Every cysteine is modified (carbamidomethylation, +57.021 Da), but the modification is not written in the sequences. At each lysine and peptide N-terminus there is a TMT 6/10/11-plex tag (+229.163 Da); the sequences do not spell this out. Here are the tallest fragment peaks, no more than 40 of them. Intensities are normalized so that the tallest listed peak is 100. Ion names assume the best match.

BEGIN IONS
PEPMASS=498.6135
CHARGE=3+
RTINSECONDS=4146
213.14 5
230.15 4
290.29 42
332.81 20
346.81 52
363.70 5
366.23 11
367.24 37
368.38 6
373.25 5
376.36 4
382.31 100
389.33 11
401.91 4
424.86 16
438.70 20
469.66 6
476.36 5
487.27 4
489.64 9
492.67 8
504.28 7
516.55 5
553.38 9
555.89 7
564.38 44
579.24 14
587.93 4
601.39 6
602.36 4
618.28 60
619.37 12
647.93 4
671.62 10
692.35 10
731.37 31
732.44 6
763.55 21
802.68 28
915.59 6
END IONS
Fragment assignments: 290.29 b3++, 346.81 b4++, 366.23 y6++, 367.24 b1, 368.38 b1 13C, 373.25 b5-H2O++, 382.31 b5++, 389.33 y3, 401.91 y7++, 438.70 b6++, 492.67 parent-H2O+++, 504.28 y4, 553.38 b8++, 564.38 y10++, 579.24 b3, 601.39 y5-NH3, 618.28 y5, 619.37 y5 13C, 692.35 b4, 731.37 y6, 732.44 y6 13C, 763.55 b5, 915.59 y8
Assignment: HPDIAINDTIR
Confidence in the match: confident, 99%
PTMs: only the fixed ones
Formula: C62[13C]4H109N18[15N]O20
Calculated monoisotopic mass: 1492.8201 Da
Share of listed intensity explained: 79%
Protein match: 40S ribosomal protein S4 (PAPYR_1724, A0ABQ8UVP0)
Organism: Paratrimastix pyriformis
Neutral mass: 1492.819 Da
Termini: one end was not made by the enzyme
Order taken from the database: P2-D3, T9-R11

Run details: In terms of species, the sample is from Paratrimastix pyriformis. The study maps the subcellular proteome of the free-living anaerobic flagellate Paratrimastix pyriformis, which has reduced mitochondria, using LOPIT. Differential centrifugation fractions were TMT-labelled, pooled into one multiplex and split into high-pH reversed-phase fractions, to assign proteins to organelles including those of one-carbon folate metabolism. The sample: material: cells; tmt channels: differential centrifugation subcellular fractions (LOPIT). Peptides were generated by digestion with trypsin. The spectra come from Orbitrap Fusion, and fragmentation was by CID. MS2 resolution: low (0.5 m/z tolerance).